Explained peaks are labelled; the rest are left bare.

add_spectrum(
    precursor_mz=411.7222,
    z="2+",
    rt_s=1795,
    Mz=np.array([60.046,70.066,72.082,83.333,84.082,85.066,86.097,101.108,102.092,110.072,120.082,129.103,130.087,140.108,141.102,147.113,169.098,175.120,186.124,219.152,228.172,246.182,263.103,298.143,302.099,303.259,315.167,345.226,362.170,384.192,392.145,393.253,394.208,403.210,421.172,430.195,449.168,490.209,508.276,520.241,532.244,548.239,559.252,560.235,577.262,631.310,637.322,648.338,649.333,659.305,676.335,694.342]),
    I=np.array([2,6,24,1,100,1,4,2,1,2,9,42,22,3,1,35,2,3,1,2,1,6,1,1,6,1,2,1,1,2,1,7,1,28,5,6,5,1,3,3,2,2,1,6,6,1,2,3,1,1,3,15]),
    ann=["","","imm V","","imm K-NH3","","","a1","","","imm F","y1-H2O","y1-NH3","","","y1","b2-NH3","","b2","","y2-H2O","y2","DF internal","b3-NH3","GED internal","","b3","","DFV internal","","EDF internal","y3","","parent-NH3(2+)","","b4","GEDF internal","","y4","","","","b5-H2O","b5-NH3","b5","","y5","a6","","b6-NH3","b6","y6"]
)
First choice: KGEDFVK - 99%
Monoisotopic mass: 821.4283 Da
Error: +1.9 ppm
Explained intensity: 88%
Backbone bonds with an ion: 6 of 6
Protein match: Malate dehydrogenase, mitochondrial (MDH2, P40926)
Location: 329-335
Precursor neutral mass: 821.430 Da
Order not shown by the fragments: none

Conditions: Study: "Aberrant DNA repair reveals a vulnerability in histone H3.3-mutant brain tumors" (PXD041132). The origin of the sample is Homo sapiens. Sample details: strain: U2OS; material: cells (histone gel bands from total extract). Cleaved with trypsin. The instrument in this experiment was Q Exactive HF; ions were fragmented by HCD.